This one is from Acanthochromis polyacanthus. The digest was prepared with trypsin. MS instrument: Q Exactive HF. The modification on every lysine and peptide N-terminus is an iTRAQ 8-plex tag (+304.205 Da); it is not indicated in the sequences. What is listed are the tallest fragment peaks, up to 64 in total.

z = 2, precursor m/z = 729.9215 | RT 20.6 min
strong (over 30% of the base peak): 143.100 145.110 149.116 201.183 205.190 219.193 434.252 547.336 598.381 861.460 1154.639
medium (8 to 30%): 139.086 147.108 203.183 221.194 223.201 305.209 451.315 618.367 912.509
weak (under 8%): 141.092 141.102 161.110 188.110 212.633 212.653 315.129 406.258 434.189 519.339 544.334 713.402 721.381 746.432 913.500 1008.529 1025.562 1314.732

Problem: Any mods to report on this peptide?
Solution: No modification to report.

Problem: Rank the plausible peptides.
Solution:
1. EIAQDFK - 99%

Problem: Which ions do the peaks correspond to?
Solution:
- b1, 434.252
- y2, 598.381
- b2, 547.336
- b5, 861.460
- y1, 451.315
- b3, 618.367
- whole tag, 305.209
- y5, 912.509
- a1, 406.258
- a2, 519.339
- b4, 746.432
- b6, 1008.529
- y3, 713.402
- internal AQD, 315.129

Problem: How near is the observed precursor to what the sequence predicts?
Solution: The computed m/z is 729.9243; the error is therefore -3.8 ppm.